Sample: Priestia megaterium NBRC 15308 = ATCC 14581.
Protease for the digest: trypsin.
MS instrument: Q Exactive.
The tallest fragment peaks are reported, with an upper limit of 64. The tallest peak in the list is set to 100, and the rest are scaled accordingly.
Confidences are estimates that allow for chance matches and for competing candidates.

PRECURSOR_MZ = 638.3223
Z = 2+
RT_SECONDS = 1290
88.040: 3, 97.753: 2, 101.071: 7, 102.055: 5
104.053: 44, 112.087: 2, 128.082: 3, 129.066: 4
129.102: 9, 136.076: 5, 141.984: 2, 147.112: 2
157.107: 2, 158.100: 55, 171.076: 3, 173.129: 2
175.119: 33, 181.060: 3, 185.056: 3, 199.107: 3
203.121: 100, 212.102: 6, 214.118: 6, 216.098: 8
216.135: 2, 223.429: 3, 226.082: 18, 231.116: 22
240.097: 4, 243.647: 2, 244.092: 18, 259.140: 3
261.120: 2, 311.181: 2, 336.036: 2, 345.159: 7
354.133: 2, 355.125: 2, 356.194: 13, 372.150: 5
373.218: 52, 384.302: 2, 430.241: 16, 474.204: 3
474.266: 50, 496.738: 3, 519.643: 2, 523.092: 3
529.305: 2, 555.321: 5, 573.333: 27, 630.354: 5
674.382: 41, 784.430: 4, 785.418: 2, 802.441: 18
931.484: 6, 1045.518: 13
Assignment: MVNEQTVTPTR (0.99)
Mods: none
Theoretical neutral mass: 1274.6289 Da
Mass error: +0.9 ppm
Protein's organism: Priestia megaterium
Neutral mass: 1274.630 Da
Order not fixed by the main ion series: M1-V2, P9-T10
Identified fragments: 101.071 = immonium Q, 102.055 = immonium E, 104.053 = immonium M, 112.087 = immonium R-NH3, 157.107 = y1-H2O, 175.119 = y1, 199.107 = internal TP, 203.121 = a2, 214.118 = internal VN, 216.098 = internal NE-CO, 226.082 = internal NE-H2O, 231.116 = b2, 244.092 = internal NE, 259.140 = y2-NH3, 345.159 = b3, 356.194 = y3-NH3, 372.150 = internal NEQ, 373.218 = y3, 474.204 = b4, 474.266 = y4, 555.321 = y5-H2O, 573.333 = y5, 674.382 = y6, 784.430 = y7-H2O, 785.418 = y7-NH3, 802.441 = y7, 931.484 = y8, 1045.518 = y9